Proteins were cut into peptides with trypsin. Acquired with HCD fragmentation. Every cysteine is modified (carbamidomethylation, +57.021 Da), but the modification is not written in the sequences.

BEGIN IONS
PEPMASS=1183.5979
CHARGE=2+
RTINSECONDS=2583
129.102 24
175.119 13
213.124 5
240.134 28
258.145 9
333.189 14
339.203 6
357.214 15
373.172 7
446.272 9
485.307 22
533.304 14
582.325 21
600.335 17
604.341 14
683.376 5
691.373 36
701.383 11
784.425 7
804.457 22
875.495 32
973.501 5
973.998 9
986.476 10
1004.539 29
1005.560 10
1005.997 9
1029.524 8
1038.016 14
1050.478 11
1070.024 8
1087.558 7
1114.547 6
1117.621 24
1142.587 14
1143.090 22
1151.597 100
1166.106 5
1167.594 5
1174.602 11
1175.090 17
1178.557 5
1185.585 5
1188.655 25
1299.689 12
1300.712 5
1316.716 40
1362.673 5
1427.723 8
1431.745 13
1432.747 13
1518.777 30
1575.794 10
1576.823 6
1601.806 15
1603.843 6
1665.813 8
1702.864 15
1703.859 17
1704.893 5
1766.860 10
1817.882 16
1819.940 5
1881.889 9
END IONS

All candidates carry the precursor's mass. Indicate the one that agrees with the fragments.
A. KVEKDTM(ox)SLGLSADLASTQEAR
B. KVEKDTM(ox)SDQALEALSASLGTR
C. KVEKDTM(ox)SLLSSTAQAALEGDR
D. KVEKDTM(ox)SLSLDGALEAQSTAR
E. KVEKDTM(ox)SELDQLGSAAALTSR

Option B: KVEKDTM(ox)SDQALEALSASLGTR. Per candidate, the matched b and y ions number 11 for A, 23 for B, 11 for C, 11 for D and 11 for E.

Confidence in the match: 99%
Fragment matches: 175.119: y1, 240.134: int EK-H2O, 258.145: int EK, 333.189: y3, 339.203: b3-H2O, 357.214: b3, 373.172: int EKD, 446.272: y4, 485.307: b4, 533.304: y5, 582.325: b5-H2O, 600.335: b5, 604.341: y6, 683.376: b6-H2O, 691.373: y7, 701.383: b6, 784.425: b7-CH4SO, 804.457: y8, 875.495: y9, 986.476: b9-CH4SO, 1004.539: y10, 1038.016: y20-CH4SO++, 1050.478: b9, 1070.024: y20++, 1117.621: y11, 1151.597: precursor-CH4SO++, 1174.602: precursor-H2O++, 1175.090: precursor-NH3++, 1188.655: y12, 1299.689: y13-NH3, 1316.716: y13, 1431.745: y14, 1432.747: y14 isotope, 1518.777: y15, 1601.806: y16-CH4SO, 1665.813: y16, 1702.864: y17-CH4SO, 1703.859: y17-CH4SO isotope, 1766.860: y17, 1817.882: y18-CH4SO, 1881.889: y18